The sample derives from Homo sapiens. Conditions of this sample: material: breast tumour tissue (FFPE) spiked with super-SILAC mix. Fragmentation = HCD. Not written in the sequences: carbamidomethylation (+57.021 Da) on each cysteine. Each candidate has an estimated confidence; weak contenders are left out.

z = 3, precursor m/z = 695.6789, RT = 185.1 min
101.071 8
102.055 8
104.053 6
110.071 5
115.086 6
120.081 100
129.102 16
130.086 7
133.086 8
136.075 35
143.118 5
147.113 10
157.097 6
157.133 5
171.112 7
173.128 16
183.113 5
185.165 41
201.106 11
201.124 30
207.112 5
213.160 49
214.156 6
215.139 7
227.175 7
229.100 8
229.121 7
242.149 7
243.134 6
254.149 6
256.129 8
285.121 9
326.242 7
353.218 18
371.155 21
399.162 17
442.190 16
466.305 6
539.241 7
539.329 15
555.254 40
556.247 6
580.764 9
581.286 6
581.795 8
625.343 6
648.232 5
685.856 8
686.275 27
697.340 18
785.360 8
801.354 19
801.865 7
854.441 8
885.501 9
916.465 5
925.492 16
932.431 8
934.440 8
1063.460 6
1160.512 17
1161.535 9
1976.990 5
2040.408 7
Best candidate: VIISAPSADAPMFVMGVNHE
Certainty: 99%
Formula: C92H145N23O28S2; Intensity explained: 63%; From protein: Glyceraldehyde-3-phosphate dehydrogenase (GAPDH, P04406); Residues: 119-138; Taxon: Homo sapiens; Precursor neutral mass: 2084.015 Da
Peak annotations: 285.121 [y2] | 399.162 [y3] | 555.254 [y5] | 785.360 [y7] | 932.431 [y8] | 1063.460 [y9] | 1160.512 [y10] | 580.764 [y10++] | 801.354 [y15++] | 213.160 [b2] | 326.242 [b3] | 925.492 [b10] | 466.305 [b5-H2O] | 185.165 [a2] | 129.102 [int. GV-CO] | 157.097 [int. GV] | 173.128 [int. IS-CO] | 183.113 [int. IS-H2O] | 201.106 [int. PM-CO] | 201.124 [int. IS] | 227.175 [int. II] | 229.100 [int. PM] | 256.129 [int. SAP] | 371.155 [int. PSAD] | 442.190 [int. PSADA] | 539.241 [int. PSADAP] | 102.055 [immonium E] | 104.053 [immonium M] | 110.071 [immonium H] | 120.081 [immonium F]